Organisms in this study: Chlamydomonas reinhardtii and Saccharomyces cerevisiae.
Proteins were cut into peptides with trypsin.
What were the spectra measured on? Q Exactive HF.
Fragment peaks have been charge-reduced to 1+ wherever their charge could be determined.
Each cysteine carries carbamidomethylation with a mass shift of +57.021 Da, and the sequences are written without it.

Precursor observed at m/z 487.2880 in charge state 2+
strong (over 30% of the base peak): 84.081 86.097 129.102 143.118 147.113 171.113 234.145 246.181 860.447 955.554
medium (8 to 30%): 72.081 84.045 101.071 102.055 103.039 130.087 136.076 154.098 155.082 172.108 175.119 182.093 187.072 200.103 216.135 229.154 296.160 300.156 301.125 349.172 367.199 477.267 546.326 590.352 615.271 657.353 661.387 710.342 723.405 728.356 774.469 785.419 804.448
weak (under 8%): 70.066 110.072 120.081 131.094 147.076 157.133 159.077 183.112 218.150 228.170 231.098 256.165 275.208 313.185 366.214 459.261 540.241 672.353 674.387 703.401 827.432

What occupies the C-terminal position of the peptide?
It is lysine (K).

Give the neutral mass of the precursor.
Multiplying (m/z − 1.00728) by 2 gives a neutral mass of 972.561 Da.

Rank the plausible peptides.
QALAIKDSK
Chance of being right: 99%

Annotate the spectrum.
84.05: imm(Q-NH3)
84.08: imm(K-NH3)
86.10: imm(L/I)
101.07: a1
129.10: y1-H2O
130.09: y1-NH3
147.11: y1
172.11: a2
182.09: b2-H2O
200.10: b2
216.14: y2-H2O
234.15: y2
256.17: internal ALA
296.16: b3-NH3
313.19: b3
349.17: y3
366.21: b4-H2O
367.20: b4-NH3
459.26: y4-H2O
477.27: y4
590.35: y5
661.39: y6
723.41: b7-NH3
774.47: y7

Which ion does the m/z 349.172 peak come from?
The signal at m/z 349.172 corresponds to y3, namely the last 3 residues (DSK), charge 1+.

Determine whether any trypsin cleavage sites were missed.
n = 1; after K6.

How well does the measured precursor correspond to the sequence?
+1.1 ppm, based on a calculated m/z of 487.2875.

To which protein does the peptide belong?
DNA-directed RNA polymerase II subunit RPB1 (RPO21, P04050, Saccharomyces cerevisiae), residues 124 to 132.